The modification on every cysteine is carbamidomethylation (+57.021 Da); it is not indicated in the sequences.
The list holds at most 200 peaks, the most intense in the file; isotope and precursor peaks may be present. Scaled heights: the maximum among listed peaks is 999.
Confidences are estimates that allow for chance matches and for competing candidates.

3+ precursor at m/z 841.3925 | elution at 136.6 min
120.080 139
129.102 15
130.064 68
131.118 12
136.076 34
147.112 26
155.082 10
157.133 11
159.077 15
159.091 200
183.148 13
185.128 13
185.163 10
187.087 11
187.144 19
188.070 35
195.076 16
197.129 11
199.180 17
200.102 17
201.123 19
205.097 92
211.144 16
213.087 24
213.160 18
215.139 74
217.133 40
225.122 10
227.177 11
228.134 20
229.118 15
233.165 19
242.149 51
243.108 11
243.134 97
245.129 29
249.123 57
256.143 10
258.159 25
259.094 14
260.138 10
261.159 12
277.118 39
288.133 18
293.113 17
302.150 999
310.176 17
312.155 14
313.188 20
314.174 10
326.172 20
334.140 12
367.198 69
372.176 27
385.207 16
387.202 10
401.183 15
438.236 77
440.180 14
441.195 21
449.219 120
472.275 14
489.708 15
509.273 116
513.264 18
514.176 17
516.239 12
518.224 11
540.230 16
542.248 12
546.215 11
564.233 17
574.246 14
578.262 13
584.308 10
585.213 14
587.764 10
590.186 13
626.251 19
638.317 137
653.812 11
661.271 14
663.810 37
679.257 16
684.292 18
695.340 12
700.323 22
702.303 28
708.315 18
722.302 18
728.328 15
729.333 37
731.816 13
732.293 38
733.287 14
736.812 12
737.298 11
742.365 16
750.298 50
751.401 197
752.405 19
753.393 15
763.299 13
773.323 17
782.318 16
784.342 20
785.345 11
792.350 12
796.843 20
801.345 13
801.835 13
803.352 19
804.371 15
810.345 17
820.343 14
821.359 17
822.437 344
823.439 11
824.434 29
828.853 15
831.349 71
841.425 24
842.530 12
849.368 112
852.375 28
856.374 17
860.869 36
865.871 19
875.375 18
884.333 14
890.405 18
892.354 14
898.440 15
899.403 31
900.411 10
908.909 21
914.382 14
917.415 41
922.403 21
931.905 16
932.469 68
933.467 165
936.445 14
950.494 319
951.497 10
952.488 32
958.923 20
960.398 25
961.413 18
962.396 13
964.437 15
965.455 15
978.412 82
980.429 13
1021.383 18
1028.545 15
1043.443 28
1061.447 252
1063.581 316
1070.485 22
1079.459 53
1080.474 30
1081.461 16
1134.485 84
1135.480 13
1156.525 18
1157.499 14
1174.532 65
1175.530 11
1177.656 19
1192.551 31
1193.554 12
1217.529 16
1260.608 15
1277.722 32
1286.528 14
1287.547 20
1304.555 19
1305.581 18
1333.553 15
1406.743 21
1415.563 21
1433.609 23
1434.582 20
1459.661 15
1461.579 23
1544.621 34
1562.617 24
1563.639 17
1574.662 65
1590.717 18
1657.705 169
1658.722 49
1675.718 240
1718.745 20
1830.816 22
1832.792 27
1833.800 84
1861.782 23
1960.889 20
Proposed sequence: IEESDM[Oxidation]YLHPDLDTWVIFPW (0.98)
Chemical formula: C119H164N24O35S; Precursor mass error: +1.8 ppm; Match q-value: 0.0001; Measured neutral mass: 2521.156 Da; Stretches of unproven order: I1-E2, S4-Y7, L8-H9, P10-D13
Fragment assignments: 205.097 = y1; 302.150 = y2; 449.219 = y3; 243.134 = b2; 372.176 = b3; 884.333 = b7; 1134.485 = b9; 1574.662 = b13; 1675.718 = b14; 1861.782 = b15; 1960.889 = b16; 187.087 = y1-H2O; 225.122 = b2-H2O; 441.195 = b4-H2O; 1070.485 = b9-CH4SO; 1657.705 = b14-H2O; 922.403 = b15-H2O++; 215.139 = a2; 1833.800 = a15; 326.172 = int. PDL; 387.202 = int. TWV; 542.248 = int. PDLDT; 728.328 = int. PDLDTW; 120.080 = Imm-F; 136.076 = Imm-Y; 159.091 = Imm-W; 1135.480 = b9 13C; 1658.722 = b14-H2O 13C

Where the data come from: Sample origin: Staphylococcus aureus. Enzymatic digestion was performed using trypsin. Acquisition was done on Orbitrap Fusion Lumos.